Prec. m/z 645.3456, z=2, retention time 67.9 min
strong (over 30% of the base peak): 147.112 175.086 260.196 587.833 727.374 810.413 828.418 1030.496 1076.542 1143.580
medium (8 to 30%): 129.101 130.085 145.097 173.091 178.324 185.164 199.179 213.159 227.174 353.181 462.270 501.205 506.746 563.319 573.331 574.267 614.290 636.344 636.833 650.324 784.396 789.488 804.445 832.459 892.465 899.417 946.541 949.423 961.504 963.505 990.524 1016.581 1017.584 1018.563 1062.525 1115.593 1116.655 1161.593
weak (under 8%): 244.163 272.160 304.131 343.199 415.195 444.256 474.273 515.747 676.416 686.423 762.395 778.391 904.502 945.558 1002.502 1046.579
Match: DRNDLITW(ox)LK
Est. probability: 0.90
Alternatives: none
Elemental formula: C57H92N16O18
Precursor mass error: -0.7 ppm
Explained intensity: 57%
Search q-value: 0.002
Neutral mass: 1288.677 Da
Residues the ladder does not order: none
Peak annotations:
129.101 y1-18
130.085 y1-17
147.112 y1
199.179 internal LI-28
227.174 internal LI
260.196 y2
304.131 internal TW(ox)
462.270 y3
501.205 b4
506.746 b8-18^2+
515.747 b8^2+
563.319 y4
587.833 y9^2+
614.290 b5
636.344 parent-18^2+
636.833 parent-17^2+
727.374 b6
789.488 y6
810.413 b7-18
828.418 b7
904.502 y7
1002.502 a8
1018.563 y8
1030.496 b8
1143.580 b9

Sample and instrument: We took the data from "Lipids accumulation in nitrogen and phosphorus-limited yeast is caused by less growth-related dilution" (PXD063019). Organisms in this study: Yarrowia lipolytica and Rhodotorula toruloides. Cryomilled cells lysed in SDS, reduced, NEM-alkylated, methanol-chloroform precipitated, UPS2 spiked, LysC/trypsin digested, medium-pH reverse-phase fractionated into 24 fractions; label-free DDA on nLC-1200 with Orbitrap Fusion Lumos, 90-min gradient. Sample details: strain: IFO0880; material: cells; method: label-free data-dependent acquisition, Orbitrap Fusion Lumos. Proteolysis: trypsin. Fragmentation mode: HCD.